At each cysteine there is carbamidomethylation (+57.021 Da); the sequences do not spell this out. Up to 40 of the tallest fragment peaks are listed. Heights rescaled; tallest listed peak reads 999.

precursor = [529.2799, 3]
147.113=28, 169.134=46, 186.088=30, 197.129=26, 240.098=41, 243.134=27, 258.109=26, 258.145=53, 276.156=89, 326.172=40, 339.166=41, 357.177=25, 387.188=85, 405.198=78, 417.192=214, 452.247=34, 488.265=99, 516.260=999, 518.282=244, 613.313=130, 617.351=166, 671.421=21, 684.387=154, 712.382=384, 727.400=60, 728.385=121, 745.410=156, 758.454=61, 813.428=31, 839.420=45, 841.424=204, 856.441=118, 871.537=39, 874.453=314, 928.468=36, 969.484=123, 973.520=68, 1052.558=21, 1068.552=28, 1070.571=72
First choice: RMEVPVEQVLEEK [confident]
Modified residues: none
Theoretical neutral mass: 1584.8181 Da
Bond coverage: 10 of 12
Protein match: Heterogeneous nuclear ribonucleoprotein U-like protein 1 (LOC113505054, A0A7E5WSU1)
Organism: Trichoplusia ni
Stretches of unproven order: R1-E3
Ion assignments:
147.113=28 <y1>, 169.134=46 <internal VP-CO>, 186.088=30 <?>, 197.129=26 <internal VP>, 240.098=41 <internal EQ-H2O>, 243.134=27 <internal LE>, 258.109=26 <internal EQ>, 258.145=53 <y2-H2O>, 276.156=89 <y2>, 326.172=40 <internal EVP>, 339.166=41 <internal VEQ-H2O>, 357.177=25 <internal VEQ>, 387.188=85 <y3-H2O>, 405.198=78 <y3>, 417.192=214 <b3>, 452.247=34 <?>, 488.265=99 <a4>, 516.260=999 <b4>, 518.282=244 <y4>, 613.313=130 <b5>, 617.351=166 <y5>, 671.421=21 <?>, 684.387=154 <a6>, 712.382=384 <b6>, 727.400=60 <y6-H2O>, 728.385=121 <y6-NH3>, 745.410=156 <y6>, 758.454=61 <?>, 813.428=31 <a7>, 839.420=45 <?>, 841.424=204 <b7>, 856.441=118 <y7-H2O>, 871.537=39 <?>, 874.453=314 <y7>, 928.468=36 <?>, 969.484=123 <b8>, 973.520=68 <y8>, 1052.558=21 <y9-H2O>, 1068.552=28 <b9>, 1070.571=72 <y9>

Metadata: The study's record names Spodoptera frugiperda and Trichoplusia ni. Sample details: strain: High Five; material: cells; extract: tryptic peptides, high pH reversed-phase prefractionated; method: MaxQuant Andromeda peak list, HCD FTMS. Digestion enzyme: trypsin. Fragment peaks have been charge-reduced to 1+ wherever their charge could be determined.